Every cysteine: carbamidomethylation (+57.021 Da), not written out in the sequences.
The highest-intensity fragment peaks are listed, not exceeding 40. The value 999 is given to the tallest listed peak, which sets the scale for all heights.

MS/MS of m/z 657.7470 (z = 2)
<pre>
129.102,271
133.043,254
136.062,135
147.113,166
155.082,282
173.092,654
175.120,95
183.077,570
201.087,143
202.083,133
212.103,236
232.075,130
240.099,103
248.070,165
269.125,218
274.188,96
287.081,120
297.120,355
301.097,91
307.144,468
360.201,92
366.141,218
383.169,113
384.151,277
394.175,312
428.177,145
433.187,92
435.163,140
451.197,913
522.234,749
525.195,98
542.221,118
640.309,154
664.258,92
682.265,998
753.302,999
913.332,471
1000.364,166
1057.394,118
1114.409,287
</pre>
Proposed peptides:
1. EAGGSCACAGSCK | firm, 99%
Formula: C47H79N17O21S3; Calculated monoisotopic mass: 1313.4799 Da; Precursor error: -0.3 ppm; Matched intensity: 79%; Source protein: Metallothionein-1H (MT1H, P80294); Taxon: Homo sapiens
Peaks accounted for: 147.113 = y1 +K, 307.144 = y2 +C, 394.175 = y3 +S, 451.197 = y4 +G, 522.234 = y5 +A, 682.265 = y6 +C, 753.302 = y7 +A, 913.332 = y8 +C, 1000.364 = y9 +S, 1057.394 = y10 +G, 1114.409 = y11 +G, 201.087 = b2 +EA, 129.102 = y1-H2O, 433.187 = y4-H2O, 664.258 = y6-H2O, 183.077 = b2-H2O, 240.099 = b3-H2O, 297.120 = b4-H2O, 384.151 = b5-H2O, 173.092 = a2, 202.083 = int(GGS), 232.075 = int(CA), 248.070 = int(SC), 133.043 = imm. C(cam)

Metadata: Species of origin: Homo sapiens. The sample: clinical group: histologically normal; time: fetal; material: liver; extract: basic reversed-phase peptide fractionation; method: basic reversed-phase fractionation, LTQ Orbitrap Elite; fraction: 15. The method of fragmentation was HCD.